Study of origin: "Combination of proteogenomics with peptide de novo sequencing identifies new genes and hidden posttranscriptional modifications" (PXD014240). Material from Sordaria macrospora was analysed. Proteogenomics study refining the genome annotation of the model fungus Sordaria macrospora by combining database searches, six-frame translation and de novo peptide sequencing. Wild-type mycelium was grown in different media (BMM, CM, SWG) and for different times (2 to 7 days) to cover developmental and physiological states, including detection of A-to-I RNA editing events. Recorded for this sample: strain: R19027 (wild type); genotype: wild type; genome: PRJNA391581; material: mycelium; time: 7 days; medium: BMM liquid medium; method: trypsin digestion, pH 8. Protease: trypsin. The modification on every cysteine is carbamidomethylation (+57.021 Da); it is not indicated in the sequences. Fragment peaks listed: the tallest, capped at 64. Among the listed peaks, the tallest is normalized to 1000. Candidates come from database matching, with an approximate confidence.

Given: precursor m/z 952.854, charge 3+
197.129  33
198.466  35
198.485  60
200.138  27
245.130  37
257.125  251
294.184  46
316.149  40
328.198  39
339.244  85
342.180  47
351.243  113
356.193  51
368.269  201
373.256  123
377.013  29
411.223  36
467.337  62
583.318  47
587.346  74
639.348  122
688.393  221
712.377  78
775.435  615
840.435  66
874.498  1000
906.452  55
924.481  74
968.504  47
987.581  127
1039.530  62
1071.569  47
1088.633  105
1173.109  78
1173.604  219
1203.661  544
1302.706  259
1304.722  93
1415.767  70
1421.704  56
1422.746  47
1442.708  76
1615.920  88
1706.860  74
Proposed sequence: ANAVNIDNSDKVSLIVDTLVSTVDVVR (prob. 99%)
Mods: none | Elemental formula: C122H210N34O44 | Calculated monoisotopic mass: 2855.5240 Da | Bond coverage: 13 of 26 | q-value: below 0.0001 | From protein: Adenylyl cyclase-associated protein (SMACR_01847, A0A8S9A8E0) | Taxon: Sordaria macrospora | Neutral mass: 2855.540 Da | Residues the ladder does not order: A1-A3, N5-I6, D7-V12, S13-I15, V23-D24, V25-R27
Assigned peaks: y3 at 373.256, y5 at 587.346, y5^2+ at 294.184, y6 at 688.393, y7 at 775.435, y8 at 874.498, y9 at 987.581, y10 at 1088.633, y11 at 1203.661, y12 at 1302.706, y15 at 1615.920, b3 at 257.125, b4 at 356.193, b6 at 583.318, y20-17^2+ at 1071.569, a4 at 328.198, int VDT at 316.149